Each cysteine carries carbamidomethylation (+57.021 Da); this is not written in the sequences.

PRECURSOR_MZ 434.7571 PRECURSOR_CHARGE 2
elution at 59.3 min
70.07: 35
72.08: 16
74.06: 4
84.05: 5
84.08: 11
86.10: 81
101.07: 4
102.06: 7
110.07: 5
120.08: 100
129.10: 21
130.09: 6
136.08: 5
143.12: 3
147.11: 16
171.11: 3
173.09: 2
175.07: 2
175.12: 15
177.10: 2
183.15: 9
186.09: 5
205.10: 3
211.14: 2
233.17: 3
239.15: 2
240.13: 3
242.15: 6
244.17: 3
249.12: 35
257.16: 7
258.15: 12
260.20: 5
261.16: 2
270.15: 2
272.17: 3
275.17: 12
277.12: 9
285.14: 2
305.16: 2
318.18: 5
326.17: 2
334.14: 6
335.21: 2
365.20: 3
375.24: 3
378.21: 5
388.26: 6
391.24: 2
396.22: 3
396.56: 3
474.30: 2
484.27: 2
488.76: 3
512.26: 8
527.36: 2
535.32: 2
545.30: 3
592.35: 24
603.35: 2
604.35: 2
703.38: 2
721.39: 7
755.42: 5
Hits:
#1 LGGLHFPK	98%
Calculated mass: 867.4967 Da
Error: +3.4 ppm
Share of listed intensity explained: 52%
Backbone bonds with an ion: 5 of 7
Source protein: THO complex subunit 5 (THOC5, Q13769)
Location: 447-454
Taxon: Homo sapiens
Residues the ladder does not order: G3-H5
Assigned peaks: 120.08 (F immonium), 86.10 (L/I immonium), 70.07 (P immonium), 129.10 (y1-H2O), 147.11 (y1), 84.08 (K-NH3 immonium), 130.09 (y1-NH3), 378.21 (y7++), 110.07 (H immonium), 755.42 (y7), 244.17 (y2), 171.11 (b2), 143.12 (a2), 365.20 (internal-GGLH), 391.24 (y3), 285.14 (internal-HF)

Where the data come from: The sample was obtained from Homo sapiens. Experimental condition: material: anti-Flag immunoprecipitate from whole-cell lysate; extract: Flag affinity pull-down, SDS-PAGE gel bands. Protein digestion was performed with trypsin. The spectra come from Q Exactive HF, and fragmentation was by HCD.